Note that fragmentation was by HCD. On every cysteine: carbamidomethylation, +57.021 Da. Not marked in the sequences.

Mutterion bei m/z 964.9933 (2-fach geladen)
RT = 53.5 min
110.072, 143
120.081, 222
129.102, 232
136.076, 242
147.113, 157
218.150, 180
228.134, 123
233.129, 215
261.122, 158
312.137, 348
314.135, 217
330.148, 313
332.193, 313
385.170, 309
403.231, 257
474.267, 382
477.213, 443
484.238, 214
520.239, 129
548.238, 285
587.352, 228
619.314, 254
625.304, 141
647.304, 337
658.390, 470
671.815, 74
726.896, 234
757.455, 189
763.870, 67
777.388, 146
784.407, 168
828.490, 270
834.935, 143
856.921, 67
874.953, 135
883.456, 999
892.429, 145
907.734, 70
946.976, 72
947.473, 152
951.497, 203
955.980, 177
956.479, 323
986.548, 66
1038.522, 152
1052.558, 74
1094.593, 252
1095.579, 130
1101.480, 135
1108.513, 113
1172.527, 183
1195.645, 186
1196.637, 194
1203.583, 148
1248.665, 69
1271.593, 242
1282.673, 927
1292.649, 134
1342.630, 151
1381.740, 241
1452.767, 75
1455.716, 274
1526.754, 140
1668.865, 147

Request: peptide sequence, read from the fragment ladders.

Precursor: m/z 964.9933; charge: 2+; neutral mass: 1927.972 Da.

y ladder, read from the C-terminal end, beginning with water plus a proton (19.018):
y1 147.113: +128.095 = K
y2 218.150: +71.037 = A
y3 332.193: +114.043 = N
y4 403.231: +71.038 = A
y5 474.267: +71.036 = A
y6 587.352: +113.085 = L/I
y7 658.390: +71.038 = A
y8 757.455: +99.065 = V
y9 828.490: +71.035 = A
y11 1094.593: +266.103 = maybe E + H; order not shown
y12 1195.645: +101.052 = T
y13 1282.673: +87.028 = S
y14 1381.740: +99.067 = V
y15 1452.767: +71.027 = A
The gap from the last y ion to the whole peptide (MH+) is 476.21, which corresponds to residues not identified by this step

For the b series, read from the N-terminus and start from a proton (1.007):
b2 261.122: +260.115 = maybe L/I + M(+15.99), or P + Y; order not shown
b? 548.238: +287.116 = maybe T + W; order not shown
b? 647.304: +99.066 = V
b? 1101.480: +454.176 = residues not identified by this step
b? 1172.527: +71.047 = A
b? 1271.593: +99.066 = V
b? 1342.630: +71.037 = A
b? 1455.716: +113.086 = L/I
b? 1526.754: +71.038 = A

Given the precursor mass, the b ion at 261.122 and the y ion at 1452.767 break bonds that are 216.10 apart: residues not identified by this step

What the steps support is [260.115][216.10]AVST[266.103]AVALAANAK; they leave the rest open. I and L are not distinguished.

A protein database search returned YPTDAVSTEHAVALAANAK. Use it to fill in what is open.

260.115 Da is YP, whose residues add up to 260.116.
216.10 Da is TD, whose residues add up to 216.075.
266.103 Da is EH, whose residues add up to 266.102.
The peptide's calculated mass is 1927.964 Da.

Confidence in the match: 0.99
Peak annotations: 883.46 [y18 2+]; 1282.67 [y13]; 658.39 [y7]; 474.27 [y5]; 647.30 [b6]; 956.48 [precursor-NH3 2+]; 332.19 [y3]; 385.17 [internal PTDA]; 548.24 [b5]; 1455.72 [b14]; 828.49 [y9]; 403.23 [y4]; 1094.59 [y11]; 1271.59 [b12]; 136.08 [imm Y]; 1381.74 [y14]; 726.90 [y15 2+]; 129.10 [y1-H2O]; 587.35 [y6]; 314.14 [internal PTD]; 233.13 [a2]; 484.24 [internal PTDAV]; 757.46 [y8]; 1195.65 [y12]; 1172.53 [b11]; 218.15 [y2]; 955.98 [precursor-H2O 2+]; 784.41 [y16 2+]; 261.12 [b2]; 147.11 [y1]; 1342.63 [b13]; 1668.87 [y17]; 110.07 [imm H]; 834.94 [y17 2+]; 1526.75 [b15]; 1101.48 [b10]; 874.95 [y18-NH3 2+]; 520.24 [a5]; 1452.77 [y15]; 671.82 [b13 2+]; 763.87 [b15 2+]